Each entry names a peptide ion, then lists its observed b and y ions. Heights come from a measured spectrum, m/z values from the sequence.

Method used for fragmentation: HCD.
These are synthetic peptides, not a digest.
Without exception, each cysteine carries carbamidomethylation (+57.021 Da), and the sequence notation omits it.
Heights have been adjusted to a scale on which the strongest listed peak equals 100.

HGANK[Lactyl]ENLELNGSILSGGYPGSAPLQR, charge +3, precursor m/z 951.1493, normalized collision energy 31
175.119 (12) <y(1)+>
195.088 (3) <b(2)+>
266.125 (2) <b(3)+>
292.679 (1) <y(5)++>
303.178 (5) <y(2)+>
355.167 (1) <b(6)++>
380.168 (2) <b(4)+>
412.188 (3) <b(7)++>
413.233 (30) <y(8)++>
468.730 (5) <b(8)++>
494.764 (6) <y(9)++>
513.314 (20) <y(4)+>
533.252 (11) <b(9)++>
580.284 (4) <b(5)+>
584.352 (4) <y(5)+>
646.815 (1) <b(11)++>
675.326 (5) <b(12)++>
709.326 (6) <b(6)+>
718.842 (1) <b(13)++>
728.405 (6) <y(7)+>
780.412 (2) <y(16)++>
823.369 (10) <b(7)+>
825.458 (100) <y(8)+>
831.926 (1) <b(15)++>
875.442 (1) <b(16)++>
936.453 (9) <b(8)+>
958.497 (1) <y(19)++>
988.521 (4) <y(9)+>
1045.542 (11) <y(10)+>
1065.496 (24) <b(9)+>
1091.032 (1) <b(21)++>
1102.564 (25) <y(11)+>
1134.548 (1) <b(22)++>
1178.580 (15) <b(10)+>
1189.596 (20) <y(12)+>
1292.623 (4) <b(11)+>
1302.680 (19) <y(13)+>
1357.691 (1) <y(26)++>
1415.764 (1) <y(14)+>
1436.676 (8) <b(13)+>
1549.760 (2) <b(14)+>
1559.818 (1) <y(16)+>
1662.845 (1) <b(15)+>
1673.861 (1) <y(17)+>
1806.898 (1) <b(17)+>
1863.920 (1) <b(18)+>

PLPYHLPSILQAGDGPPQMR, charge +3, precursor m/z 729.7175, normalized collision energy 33
175.119 (18) <y(1)+>
211.144 (28) <b(2)+>
306.159 (5) <y(2)+>
314.665 (12) <y(5)++>
409.732 (3) <b(7)++>
434.218 (6) <y(3)+>
453.248 (11) <b(8)++>
471.260 (3) <b(4)+>
509.790 (10) <b(9)++>
531.271 (15) <y(4)+>
608.319 (11) <b(5)+>
628.324 (25) <y(5)+>
630.361 (4) <b(11)++>
685.345 (100) <y(6)+>
685.348 (100) <y(13)++>
721.403 (39) <b(6)+>
790.417 (3) <y(15)++>
800.372 (18) <y(7)+>
818.456 (3) <b(7)+>
857.393 (67) <y(8)+>
905.488 (11) <b(8)+>
928.431 (65) <y(9)+>
1018.572 (23) <b(9)+>
1056.489 (26) <y(10)+>
1131.656 (13) <b(10)+>
1169.573 (11) <y(11)+>
1466.742 (20) <y(14)+>

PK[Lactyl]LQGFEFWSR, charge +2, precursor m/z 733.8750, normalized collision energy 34
175.119 (100) <y(1)+>
298.176 (78) <b(2)+>
411.260 (24) <b(3)+>
539.319 (9) <b(4)+>
585.291 (5) <y(9)++>
595.299 (15) <y(4)+>
724.341 (6) <y(5)+>
928.431 (39) <y(7)+>
1056.490 (37) <y(8)+>
1169.574 (70) <y(9)+>
1369.690 (14) <y(10)+>

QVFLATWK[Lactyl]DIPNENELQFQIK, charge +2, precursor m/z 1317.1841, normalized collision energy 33
147.113 (20) <y(1)+>
228.134 (54) <b(2)+>
260.197 (10) <y(2)+>
375.203 (67) <b(3)+>
388.255 (9) <y(3)+>
488.287 (13) <b(4)+>
535.324 (32) <y(4)+>
663.382 (25) <y(5)+>
776.466 (14) <y(6)+>
1019.552 (11) <y(8)+>
1359.690 (100) <y(11)+>
1472.774 (12) <y(12)+>

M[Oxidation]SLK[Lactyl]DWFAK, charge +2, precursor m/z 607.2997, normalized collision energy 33
147.113 (73) <y(1)+>
218.150 (65) <y(2)+>
235.075 (52) <b(2)+>
348.159 (25) <b(3)+>
365.218 (55) <y(3)+>
433.724 (14) <y(6)++>
490.266 (7) <y(7)++>
551.298 (47) <y(4)+>
663.302 (7) <b(5)+>
666.325 (85) <y(5)+>
866.441 (100) <y(6)+>
979.525 (52) <y(7)+>
1066.557 (36) <y(8)+>

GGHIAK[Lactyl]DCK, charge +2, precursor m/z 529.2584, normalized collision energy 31
115.050 (3) <b(2)+>
147.113 (16) <y(1)+>
252.109 (100) <b(3)+>
311.647 (3) <y(4)++>
318.677 (3) <b(6)++>
365.193 (21) <b(4)+>
376.190 (4) <b(7)++>
403.707 (1) <y(6)++>
436.230 (11) <b(5)+>
500.748 (32) <y(8)++>
636.346 (7) <b(6)+>
693.324 (2) <y(5)+>
751.373 (10) <b(7)+>
911.404 (1) <b(8)+>
1000.488 (1) <y(8)+>

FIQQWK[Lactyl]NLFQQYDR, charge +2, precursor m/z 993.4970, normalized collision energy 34
175.119 (100) <y(1)+>
261.160 (33) <b(2)+>
290.146 (25) <y(2)+>
389.218 (21) <b(3)+>
453.209 (22) <y(3)+>
517.277 (10) <b(4)+>
581.268 (29) <y(4)+>
709.326 (31) <y(5)+>
856.395 (48) <y(6)+>
969.479 (31) <y(7)+>
1083.522 (92) <y(8)+>
1283.638 (64) <y(9)+>
1469.717 (65) <y(10)+>
1597.776 (23) <y(11)+>

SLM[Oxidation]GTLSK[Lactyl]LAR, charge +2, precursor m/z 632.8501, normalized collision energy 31
175.119 (76) <y(1)+>
201.123 (45) <b(2)+>
246.156 (56) <y(2)+>
348.159 (13) <b(3)+>
359.240 (10) <y(3)+>
380.240 (7) <y(6)++>
405.180 (7) <b(4)+>
506.228 (10) <b(5)+>
510.276 (2) <b(9)++>
532.792 (2) <y(9)++>
559.356 (21) <y(4)+>
646.388 (49) <y(5)+>
706.344 (4) <b(7)+>
759.472 (49) <y(6)+>
860.520 (31) <y(7)+>
906.460 (10) <b(8)+>
917.541 (100) <y(8)+>
1064.577 (23) <y(9)+>
1177.661 (4) <y(10)+>

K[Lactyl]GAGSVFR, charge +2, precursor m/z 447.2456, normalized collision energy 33
175.119 (21) <y(1)+>
258.145 (14) <b(2)+>
322.187 (6) <y(2)+>
329.182 (16) <b(3)+>
386.203 (1) <b(4)+>
421.256 (4) <y(3)+>
508.288 (19) <y(4)+>
565.309 (29) <y(5)+>
636.346 (44) <y(6)+>
693.368 (100) <y(7)+>

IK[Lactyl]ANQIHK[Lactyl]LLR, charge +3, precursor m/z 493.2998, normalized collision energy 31
175.119 (40) <y(1)+>
288.203 (13) <y(2)+>
314.207 (23) <b(2)+>
369.735 (21) <y(5)++>
385.245 (4) <b(3)+>
401.287 (18) <y(3)+>
426.277 (8) <y(6)++>
490.306 (8) <y(7)++>
499.287 (6) <b(4)+>
539.306 (12) <b(8)++>
547.327 (20) <y(8)++>
582.846 (100) <y(9)++>
595.848 (1) <b(9)++>
601.403 (28) <y(4)+>
627.346 (11) <b(5)+>
682.904 (54) <y(10)++>
738.462 (64) <y(5)+>
851.546 (26) <y(6)+>
877.489 (4) <b(7)+>
979.605 (10) <y(7)+>
1077.605 (3) <b(8)+>
1093.648 (6) <y(8)+>
1164.685 (1) <y(9)+>
1190.689 (3) <b(9)+>

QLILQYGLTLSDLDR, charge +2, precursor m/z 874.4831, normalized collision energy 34
175.119 (39) <y(1)+>
242.150 (72) <b(2)+>
290.146 (3) <y(2)+>
355.234 (67) <b(3)+>
403.230 (26) <y(3)+>
468.318 (6) <b(4)+>
518.257 (6) <y(4)+>
596.377 (2) <b(5)+>
605.289 (13) <y(5)+>
718.373 (14) <y(6)+>
819.421 (30) <y(7)+>
932.505 (12) <y(8)+>
989.526 (82) <y(9)+>
1152.589 (100) <y(10)+>
1280.648 (50) <y(11)+>
1393.732 (75) <y(12)+>
1506.816 (24) <y(13)+>